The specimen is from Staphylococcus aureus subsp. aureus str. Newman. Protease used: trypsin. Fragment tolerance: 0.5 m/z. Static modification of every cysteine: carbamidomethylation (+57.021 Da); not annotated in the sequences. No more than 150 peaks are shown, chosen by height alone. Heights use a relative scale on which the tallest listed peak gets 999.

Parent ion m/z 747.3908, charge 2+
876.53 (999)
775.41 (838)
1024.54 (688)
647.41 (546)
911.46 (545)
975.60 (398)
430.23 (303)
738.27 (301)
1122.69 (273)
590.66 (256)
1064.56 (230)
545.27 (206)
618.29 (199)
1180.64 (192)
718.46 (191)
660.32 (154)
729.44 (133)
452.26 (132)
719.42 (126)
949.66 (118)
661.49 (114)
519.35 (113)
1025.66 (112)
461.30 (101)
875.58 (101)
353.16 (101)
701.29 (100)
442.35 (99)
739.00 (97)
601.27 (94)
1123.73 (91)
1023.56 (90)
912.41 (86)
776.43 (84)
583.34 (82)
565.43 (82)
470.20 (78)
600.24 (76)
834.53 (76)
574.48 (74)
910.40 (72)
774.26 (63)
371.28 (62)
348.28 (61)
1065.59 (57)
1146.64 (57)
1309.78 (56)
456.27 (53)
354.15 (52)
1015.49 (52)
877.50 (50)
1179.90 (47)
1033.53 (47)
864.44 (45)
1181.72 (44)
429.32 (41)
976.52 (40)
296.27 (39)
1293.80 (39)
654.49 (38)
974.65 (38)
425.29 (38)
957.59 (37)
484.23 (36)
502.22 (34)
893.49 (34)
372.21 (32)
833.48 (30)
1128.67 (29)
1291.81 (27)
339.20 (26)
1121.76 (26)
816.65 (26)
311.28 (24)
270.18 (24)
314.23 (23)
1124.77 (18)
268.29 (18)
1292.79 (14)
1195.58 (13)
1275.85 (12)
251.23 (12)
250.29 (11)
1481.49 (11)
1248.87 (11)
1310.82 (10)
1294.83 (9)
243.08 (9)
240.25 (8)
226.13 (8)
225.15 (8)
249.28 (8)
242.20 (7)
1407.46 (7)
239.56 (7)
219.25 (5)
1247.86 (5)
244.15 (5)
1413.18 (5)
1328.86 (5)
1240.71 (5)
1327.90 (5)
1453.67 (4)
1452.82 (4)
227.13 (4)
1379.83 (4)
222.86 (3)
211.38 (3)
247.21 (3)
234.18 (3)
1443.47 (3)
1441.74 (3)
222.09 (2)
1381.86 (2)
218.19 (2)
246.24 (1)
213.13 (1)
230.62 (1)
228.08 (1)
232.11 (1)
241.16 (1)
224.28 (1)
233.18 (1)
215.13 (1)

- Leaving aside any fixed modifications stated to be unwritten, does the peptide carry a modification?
  Yes. On the peptide: a heavy SILAC label on K7 and a heavy SILAC label on R13.

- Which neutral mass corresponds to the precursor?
  1492.767 Da, where the mass equals 2 times (m/z − 1.00728).

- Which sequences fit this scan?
  SLLGVLK(+8)DDDMNR(+10)
Estimated probability: 0.99

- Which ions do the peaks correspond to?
  775.41 y6, 1024.54 y8, 647.41 y11 2+, 911.46 y7, 430.23 y3, 738.27 precursor-H2O 2+, 1064.56 b10, 545.27 y4, 1180.64 y10, 660.32 y5, 452.26 b5-H2O, 949.66 b9, 1025.66 y8 13C, 353.16 b4-H2O, 442.35 a5, 912.41 y7 13C, 776.43 y6 13C, 583.34 b6, 565.43 b6-H2O, 470.20 b5, 834.53 b8, 371.28 b4, 1065.59 b10 13C, 1309.78 b12, 456.27 y7 2+, 1181.72 y10 13C, 296.27 b3-H2O, 1293.80 y11, 893.49 y7-H2O, 1291.81 b12-H2O, 816.65 b8-H2O, 314.23 b3, 1292.79 b12-H2O 13C, 1310.82 b12 13C, 1294.83 y11 13C

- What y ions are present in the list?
  y3, y4, y5, y6, y7, y8, y10 and y11.

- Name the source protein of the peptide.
  Uncharacterized protein (NWMN_2209, A0A0H3KEM7), residues 129 to 141.

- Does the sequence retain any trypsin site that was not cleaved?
  No missed cleavages.